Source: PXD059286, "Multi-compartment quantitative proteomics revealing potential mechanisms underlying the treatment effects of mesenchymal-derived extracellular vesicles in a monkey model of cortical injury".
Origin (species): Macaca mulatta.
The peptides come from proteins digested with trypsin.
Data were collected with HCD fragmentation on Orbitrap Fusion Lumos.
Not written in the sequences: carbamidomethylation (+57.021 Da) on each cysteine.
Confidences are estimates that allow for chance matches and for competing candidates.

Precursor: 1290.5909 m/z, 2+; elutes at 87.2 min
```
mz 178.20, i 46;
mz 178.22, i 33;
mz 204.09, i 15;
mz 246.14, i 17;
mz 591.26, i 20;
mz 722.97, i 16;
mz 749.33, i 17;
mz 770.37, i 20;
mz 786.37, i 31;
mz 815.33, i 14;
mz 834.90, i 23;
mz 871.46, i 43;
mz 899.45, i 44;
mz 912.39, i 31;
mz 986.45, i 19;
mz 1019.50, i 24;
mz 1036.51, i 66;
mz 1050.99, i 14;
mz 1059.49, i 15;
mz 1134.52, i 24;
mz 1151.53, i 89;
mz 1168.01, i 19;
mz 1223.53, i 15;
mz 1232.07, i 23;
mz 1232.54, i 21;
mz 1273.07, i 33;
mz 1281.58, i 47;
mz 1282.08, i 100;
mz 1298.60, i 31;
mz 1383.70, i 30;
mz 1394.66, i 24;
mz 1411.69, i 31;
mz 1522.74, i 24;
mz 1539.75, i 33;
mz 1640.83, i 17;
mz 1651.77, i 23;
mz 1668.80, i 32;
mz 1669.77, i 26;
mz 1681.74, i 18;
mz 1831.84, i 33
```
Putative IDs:
- QRAACAQLHDFLQEYGTQGCQV, probability 99%
Molecular formula: C108H166N34O36S2 | Share of listed intensity explained: 82% | Cleavages seen: 13 of 21 | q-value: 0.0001
Peak annotations:
246.14: y2
591.26: y5
749.33: y7
770.37: b13(2+)
786.37: b7
834.90: b14(2+)
871.46: a8
899.45: b8
912.39: y8
986.45: b17-H2O(2+)
1019.50: b9-NH3
1036.51: b9
1050.99: b18-NH3(2+)
1059.49: b18(2+)
1134.52: b10-NH3
1151.53: b10
1168.01: b20(2+)
1223.53: b21-NH3(2+)
1232.07: b21(2+)
1281.58: prec-H2O(2+)
1282.08: prec-NH3(2+)
1298.60: b11
1383.70: a12
1394.66: b12-NH3
1411.69: b12
1522.74: b13-NH3
1539.75: b13
1651.77: b14-NH3
1668.80: b14
1681.74: y14
1831.84: b15